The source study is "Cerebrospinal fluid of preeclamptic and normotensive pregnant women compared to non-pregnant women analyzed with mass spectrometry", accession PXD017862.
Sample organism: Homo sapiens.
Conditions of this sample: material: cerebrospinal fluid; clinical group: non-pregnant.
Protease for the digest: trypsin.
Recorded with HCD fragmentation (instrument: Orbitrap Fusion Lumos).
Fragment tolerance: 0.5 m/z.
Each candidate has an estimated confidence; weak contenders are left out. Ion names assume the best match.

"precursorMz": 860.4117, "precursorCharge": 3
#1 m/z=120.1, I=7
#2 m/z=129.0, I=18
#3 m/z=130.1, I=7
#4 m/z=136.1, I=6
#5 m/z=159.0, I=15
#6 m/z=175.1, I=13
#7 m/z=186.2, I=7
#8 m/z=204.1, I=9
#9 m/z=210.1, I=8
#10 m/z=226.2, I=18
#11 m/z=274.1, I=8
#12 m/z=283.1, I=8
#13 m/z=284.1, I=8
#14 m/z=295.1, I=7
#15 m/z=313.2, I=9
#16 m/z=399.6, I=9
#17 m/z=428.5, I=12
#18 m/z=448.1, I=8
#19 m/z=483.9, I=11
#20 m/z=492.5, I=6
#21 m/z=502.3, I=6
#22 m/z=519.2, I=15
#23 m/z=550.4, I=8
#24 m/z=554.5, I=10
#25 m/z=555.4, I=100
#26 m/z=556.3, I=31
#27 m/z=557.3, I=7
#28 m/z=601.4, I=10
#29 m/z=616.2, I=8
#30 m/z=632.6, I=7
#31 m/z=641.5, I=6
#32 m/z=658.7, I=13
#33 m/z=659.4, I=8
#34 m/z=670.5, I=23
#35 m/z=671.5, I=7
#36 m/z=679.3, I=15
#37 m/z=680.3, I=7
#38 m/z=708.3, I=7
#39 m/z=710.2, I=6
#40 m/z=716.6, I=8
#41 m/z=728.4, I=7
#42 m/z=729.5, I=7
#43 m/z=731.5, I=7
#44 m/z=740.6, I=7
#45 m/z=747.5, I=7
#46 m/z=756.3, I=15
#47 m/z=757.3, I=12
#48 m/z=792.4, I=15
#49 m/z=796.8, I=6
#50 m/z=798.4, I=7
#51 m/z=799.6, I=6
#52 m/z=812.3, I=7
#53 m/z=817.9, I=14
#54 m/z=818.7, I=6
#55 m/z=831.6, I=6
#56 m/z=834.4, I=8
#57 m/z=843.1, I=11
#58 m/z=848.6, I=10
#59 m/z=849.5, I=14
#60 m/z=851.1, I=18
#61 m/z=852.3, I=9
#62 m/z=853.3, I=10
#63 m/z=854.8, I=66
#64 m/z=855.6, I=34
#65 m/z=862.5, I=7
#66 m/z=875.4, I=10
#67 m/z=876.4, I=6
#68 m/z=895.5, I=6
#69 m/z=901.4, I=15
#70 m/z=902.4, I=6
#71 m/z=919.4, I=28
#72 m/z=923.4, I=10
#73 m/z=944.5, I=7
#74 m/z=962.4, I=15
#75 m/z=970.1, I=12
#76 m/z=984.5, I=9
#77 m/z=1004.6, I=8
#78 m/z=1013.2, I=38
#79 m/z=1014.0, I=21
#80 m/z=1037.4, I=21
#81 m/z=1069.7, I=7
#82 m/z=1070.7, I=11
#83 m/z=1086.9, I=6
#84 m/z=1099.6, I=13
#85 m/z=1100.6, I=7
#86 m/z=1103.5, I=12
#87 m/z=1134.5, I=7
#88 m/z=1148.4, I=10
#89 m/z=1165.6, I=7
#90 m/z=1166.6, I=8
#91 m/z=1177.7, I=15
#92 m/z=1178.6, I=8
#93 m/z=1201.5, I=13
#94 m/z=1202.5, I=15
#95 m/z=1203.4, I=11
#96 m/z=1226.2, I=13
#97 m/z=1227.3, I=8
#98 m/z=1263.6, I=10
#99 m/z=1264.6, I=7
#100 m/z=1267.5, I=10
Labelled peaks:
m/z 175.1: y1+ +R
m/z 555.4: y5+
m/z 670.5: y6+ +D
m/z 855.6: y8+ +GK
m/z 428.5: y8++
m/z 984.5: y9+ +E
m/z 1099.6: y10+ +D
m/z 550.4: y10++
m/z 716.6: y13++ +DNC
m/z 970.1: y17++
m/z 1177.7: y21++
m/z 1226.2: y22++ +P
m/z 817.9: y22+++
m/z 226.2: b2+ +KP
m/z 313.2: b3+ +S
m/z 554.5: b5+ +QL
m/z 641.5: b6+ +S
m/z 728.4: b7+ +S
m/z 875.4: b8+ +F
m/z 962.4: b9+ +S
m/z 1263.6: b11+ +WD
m/z 632.6: b11++
m/z 1013.2: b18++
m/z 295.1: b3-H2O+
m/z 944.5: b9-H2O+
m/z 854.8: prec-H2O+++
m/z 120.1: imm F
m/z 159.0: imm W
m/z 556.3: y5+ 13C
m/z 671.5: y6+ 13C
m/z 876.4: b8+ 13C
m/z 1100.6: y10+ 13C
m/z 1264.6: b11+ 13C
Rank 1: KPSQLSSFSWDNCDEGKDPAVIR, 0.99
Modifications: none | Elemental formula: C111H171N31O38S | Monoisotopic mass: 2578.2122 Da | Backbone bonds with an ion: 16 of 22 | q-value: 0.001 | Protein's organism: Homo sapiens | Precursor neutral mass: 2578.213 Da | Order not fixed by the main ion series: Q4-L5, N12-C13, G16-K17, P19-I22